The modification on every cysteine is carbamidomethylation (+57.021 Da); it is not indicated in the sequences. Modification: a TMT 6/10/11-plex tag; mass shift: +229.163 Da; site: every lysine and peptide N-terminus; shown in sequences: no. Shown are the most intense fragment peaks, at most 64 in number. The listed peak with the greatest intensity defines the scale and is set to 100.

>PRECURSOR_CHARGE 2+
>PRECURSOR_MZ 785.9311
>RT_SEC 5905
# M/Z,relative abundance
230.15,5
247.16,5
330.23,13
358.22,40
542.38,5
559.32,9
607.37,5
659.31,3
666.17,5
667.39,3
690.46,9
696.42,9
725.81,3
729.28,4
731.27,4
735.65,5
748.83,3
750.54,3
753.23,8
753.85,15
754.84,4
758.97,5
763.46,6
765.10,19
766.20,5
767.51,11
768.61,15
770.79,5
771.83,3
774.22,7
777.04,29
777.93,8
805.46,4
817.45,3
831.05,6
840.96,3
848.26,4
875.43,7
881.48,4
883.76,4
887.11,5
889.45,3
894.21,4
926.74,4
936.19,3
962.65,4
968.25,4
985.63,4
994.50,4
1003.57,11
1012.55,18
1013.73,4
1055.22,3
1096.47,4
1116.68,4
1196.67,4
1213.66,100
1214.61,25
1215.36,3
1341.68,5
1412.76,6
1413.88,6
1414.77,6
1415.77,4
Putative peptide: QPLQANMPSISR [99%]
Elemental formula: C64[13C]4H116N19[15N]O20S | Precursor error: -1.5 ppm | Explained intensity: 57% | Cleavages seen: 8 of 11 | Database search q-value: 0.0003 | Protein match: Adenomatous polyposis coli protein (APC, P25054) | Protein positions: 2215-2226 | Protein's organism: Homo sapiens | Observed mass: 1569.848 Da | Order not fixed by the main ion series: P8-S9, I10-R12
Annotation: 330.23: a1, 358.22: b1, 542.38: y5-NH3, 559.32: y5, 607.37: y11^2+, 690.46: y6, 696.42: b4, 750.54: b5-NH3, 767.51: b5, 777.04: precursor-H2O^2+, 875.43: y8, 881.48: b6, 994.50: b7-H2O, 1003.57: y9, 1012.55: b7, 1013.73: b7 M+1, 1116.68: y10, 1196.67: b9, 1213.66: y11, 1214.61: y11 M+1

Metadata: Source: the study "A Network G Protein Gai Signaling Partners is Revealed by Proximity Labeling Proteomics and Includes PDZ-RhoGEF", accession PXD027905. The sample material stems from Homo sapiens. Digest: trypsin. Instrument: Orbitrap Fusion; fragmentation: CID. Expect fragment mass errors of up to 0.5 m/z.